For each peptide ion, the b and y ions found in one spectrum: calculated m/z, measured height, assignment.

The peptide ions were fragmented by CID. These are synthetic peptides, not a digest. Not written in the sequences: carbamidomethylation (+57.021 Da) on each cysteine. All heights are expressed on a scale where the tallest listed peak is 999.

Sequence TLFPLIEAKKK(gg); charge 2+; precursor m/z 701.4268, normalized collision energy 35
m/z 215.1390 I 40 b2
m/z 261.1557 I 20 y1
m/z 362.2074 I 40 b3
m/z 389.2507 I 30 y2
m/z 415.7584 I 30 y6(2+)
m/z 459.2602 I 10 b4
m/z 472.3004 I 30 y7(2+)
m/z 517.3456 I 50 y3
m/z 520.8268 I 989 y8(2+)
m/z 571.3526 I 20 b10(2+)
m/z 572.3442 I 30 b5
m/z 588.3828 I 100 y4
m/z 594.3610 I 999 y9(2+)
m/z 650.9030 I 30 y10(2+)
m/z 685.4283 I 70 b6
m/z 717.4254 I 140 y5
m/z 814.4709 I 40 b7
m/z 830.5094 I 120 y6
m/z 885.5081 I 10 b8
m/z 943.5935 I 50 y7
m/z 1040.6462 I 480 y8
m/z 1141.6980 I 10 b10
m/z 1187.7147 I 60 y9

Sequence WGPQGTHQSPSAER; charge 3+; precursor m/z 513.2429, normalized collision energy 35
m/z 175.1190 I 54 y1
m/z 244.1080 I 94 b2
m/z 280.1454 I 256 y5(2+)
m/z 304.1616 I 27 y2
m/z 323.6614 I 40 y6(2+)
m/z 341.1608 I 27 b3
m/z 375.1987 I 54 y3
m/z 382.6774 I 81 b7(2+)
m/z 387.6907 I 81 y7(2+)
m/z 446.7067 I 148 b8(2+)
m/z 456.2201 I 283 y8(2+)
m/z 462.2307 I 94 y4
m/z 469.2194 I 67 b4
m/z 490.2227 I 310 b9(2+)
m/z 506.7440 I 337 y9(2+)
m/z 526.2408 I 94 b5
m/z 535.2547 I 364 y10(2+)
m/z 559.2834 I 796 y5
m/z 582.2651 I 27 b11(2+)
m/z 599.2840 I 67 y11(2+)
m/z 617.7836 I 27 b12(2+)
m/z 646.3155 I 310 y6
m/z 647.8104 I 999 y12(2+)
m/z 676.3211 I 702 y13(2+)
m/z 682.3049 I 40 b13(2+)
m/z 764.3475 I 81 b7
m/z 774.3741 I 94 y7

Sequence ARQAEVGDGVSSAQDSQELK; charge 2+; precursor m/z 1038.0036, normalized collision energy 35
m/z 356.2041 I 10 b3
m/z 389.2395 I 10 y3
m/z 427.2412 I 10 b4
m/z 517.2980 I 20 y4
m/z 556.2838 I 120 b5
m/z 604.3301 I 270 y5
m/z 655.3522 I 140 b6
m/z 712.3737 I 30 b7
m/z 719.3570 I 70 y6
m/z 827.4006 I 999 b8
m/z 847.4156 I 50 y7
m/z 860.4052 I 10 y17(2+)
m/z 884.4221 I 40 b9
m/z 908.4088 I 50 b18(2+)
m/z 918.4527 I 50 y8
m/z 964.9509 I 70 b19(2+)
m/z 983.4905 I 310 b10
m/z 1002.4850 I 40 y19(2+)
m/z 1005.4847 I 170 y9
m/z 1070.5225 I 50 b11
m/z 1092.5167 I 190 y10
m/z 1157.5546 I 60 b12
m/z 1228.5917 I 110 b13
m/z 1248.6067 I 959 y12
m/z 1356.6503 I 140 b14
m/z 1363.6335 I 30 y13
m/z 1420.6550 I 140 y14
m/z 1471.6771 I 579 b15
m/z 1519.7235 I 80 y15
m/z 1558.7092 I 60 b16
m/z 1648.7660 I 10 y16
m/z 1686.7678 I 60 b17
m/z 1719.8032 I 10 y17
m/z 1815.8104 I 170 b18
m/z 1847.8617 I 10 y18
m/z 1928.8944 I 40 b19

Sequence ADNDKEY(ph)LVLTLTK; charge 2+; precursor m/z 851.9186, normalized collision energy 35
m/z 248.1605 I 50 y2
m/z 301.1143 I 20 b3
m/z 361.2445 I 180 y3
m/z 394.2680 I 20 y7(2+)
m/z 416.1412 I 90 b4
m/z 458.6578 I 30 b7(2+)
m/z 462.2922 I 400 y4
m/z 515.1999 I 50 b8(2+)
m/z 515.7828 I 20 y8(2+)
m/z 544.2361 I 80 b5
m/z 564.7341 I 90 b9(2+)
m/z 575.3763 I 450 y5
m/z 580.3041 I 20 y9(2+)
m/z 621.2761 I 40 b10(2+)
m/z 644.3516 I 380 y10(2+)
m/z 671.8000 I 110 b11(2+)
m/z 673.2787 I 130 b6
m/z 674.4447 I 260 y6
m/z 701.8651 I 210 y11(2+)
m/z 728.3420 I 110 b12(2+)
m/z 758.8865 I 999 y12(2+)
m/z 778.8658 I 140 b13(2+)
m/z 787.5287 I 330 y7
m/z 816.4000 I 420 y13(2+)
m/z 916.3084 I 110 b7
m/z 1029.3925 I 220 b8
m/z 1030.5585 I 320 y8
m/z 1128.4609 I 380 b9
m/z 1159.6011 I 250 y9
m/z 1241.5449 I 360 b10
m/z 1287.6959 I 120 y10
m/z 1342.5927 I 120 b11
m/z 1402.7229 I 30 y11
m/z 1455.6768 I 110 b12
m/z 1556.7244 I 70 b13

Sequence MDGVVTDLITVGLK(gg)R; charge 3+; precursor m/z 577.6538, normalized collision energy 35
m/z 175.1190 I 10 y1
m/z 247.0747 I 70 b2
m/z 304.0962 I 40 b3
m/z 343.7190 I 40 y5(2+)
m/z 394.2429 I 50 y6(2+)
m/z 403.1646 I 90 b4
m/z 417.2568 I 50 y2
m/z 450.7849 I 20 y7(2+)
m/z 502.2330 I 40 b5
m/z 507.3269 I 20 y8(2+)
m/z 530.3409 I 70 y3
m/z 564.8404 I 50 y9(2+)
m/z 587.3624 I 330 y4
m/z 615.3643 I 150 y10(2+)
m/z 664.8984 I 999 y11(2+)
m/z 686.4308 I 70 y5
m/z 714.4327 I 40 y12(2+)
m/z 718.3076 I 20 b7
m/z 742.9434 I 300 y13(2+)
m/z 787.4785 I 130 y6
m/z 800.4568 I 450 y14(2+)
m/z 831.3917 I 50 b8
m/z 900.5625 I 20 y7
m/z 944.4758 I 30 b9
m/z 1045.5234 I 10 b10

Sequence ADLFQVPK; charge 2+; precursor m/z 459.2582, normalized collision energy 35
m/z 147.1128 I 40 y1
m/z 187.0713 I 230 b2
m/z 244.1656 I 809 y2
m/z 300.1554 I 330 b3
m/z 343.2340 I 380 y3
m/z 366.2262 I 769 y6(2+)
m/z 423.7396 I 70 y7(2+)
m/z 447.2238 I 170 b4
m/z 471.2926 I 519 y4
m/z 575.2824 I 180 b5
m/z 618.3610 I 999 y5
m/z 674.3508 I 529 b6
m/z 731.4450 I 739 y6
m/z 771.4036 I 40 b7
m/z 846.4720 I 40 y7